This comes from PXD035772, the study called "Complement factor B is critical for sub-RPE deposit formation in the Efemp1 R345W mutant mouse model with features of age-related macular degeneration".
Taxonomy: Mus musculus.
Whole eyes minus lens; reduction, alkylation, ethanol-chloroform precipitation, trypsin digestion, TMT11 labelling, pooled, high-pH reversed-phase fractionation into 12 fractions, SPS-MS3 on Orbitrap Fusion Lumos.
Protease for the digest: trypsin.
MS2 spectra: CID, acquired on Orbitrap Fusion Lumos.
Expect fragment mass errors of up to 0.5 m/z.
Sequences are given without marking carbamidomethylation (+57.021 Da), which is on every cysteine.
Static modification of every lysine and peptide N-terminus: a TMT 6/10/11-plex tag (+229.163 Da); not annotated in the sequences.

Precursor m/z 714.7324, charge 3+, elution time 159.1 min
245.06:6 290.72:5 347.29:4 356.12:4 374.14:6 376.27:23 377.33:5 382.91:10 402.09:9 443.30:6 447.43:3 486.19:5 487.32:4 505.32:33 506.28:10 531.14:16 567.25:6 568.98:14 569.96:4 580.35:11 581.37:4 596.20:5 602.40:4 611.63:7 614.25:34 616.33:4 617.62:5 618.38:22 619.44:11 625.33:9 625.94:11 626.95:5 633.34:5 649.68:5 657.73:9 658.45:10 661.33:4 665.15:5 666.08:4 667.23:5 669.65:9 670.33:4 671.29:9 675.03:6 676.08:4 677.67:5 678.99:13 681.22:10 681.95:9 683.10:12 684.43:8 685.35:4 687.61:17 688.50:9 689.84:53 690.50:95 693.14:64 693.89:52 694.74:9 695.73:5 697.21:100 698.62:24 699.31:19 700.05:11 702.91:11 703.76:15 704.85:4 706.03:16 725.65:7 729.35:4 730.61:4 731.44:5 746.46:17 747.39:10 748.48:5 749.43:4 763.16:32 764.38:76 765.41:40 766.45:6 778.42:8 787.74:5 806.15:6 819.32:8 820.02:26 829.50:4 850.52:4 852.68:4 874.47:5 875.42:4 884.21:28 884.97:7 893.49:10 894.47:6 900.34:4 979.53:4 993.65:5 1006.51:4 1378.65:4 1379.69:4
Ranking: {"NVHLAPGW(diox)LM(ox)QLEK": "good, 85%"}
Mods: dioxidation on W8 and oxidation on M10; Elemental formula: C91[13C]8H158N22[15N]2O26S; Matched intensity: 34%; Backbone bonds with an ion: 9 of 13; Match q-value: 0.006; Protein match: Cytoplasmic dynein 1 heavy chain 1 (Dync1h1, Q9JHU4); Protein positions: 4096-4109; Observed mass: 2141.175 Da; Residues the ladder does not order: N1-V2, L4-A5, P6-W8
Annotated peaks: 376.27 = y1, 377.33 = y1 13C, 382.91 = b5++, 443.30 = b2, 505.32 = y2, 506.28 = y2 13C, 568.98 = b8++, 580.35 = b3, 581.37 = b3 13C, 618.38 = y3, 619.44 = y3 13C, 625.33 = b9++, 689.84 = y9++, 699.31 = b10++, 746.46 = y4, 763.16 = b11++, 764.38 = b5, 765.41 = b5 13C, 850.52 = y12++, 884.21 = b13++, 893.49 = y5, 894.47 = y5 13C, 1006.51 = y6, 1379.69 = b10-NH3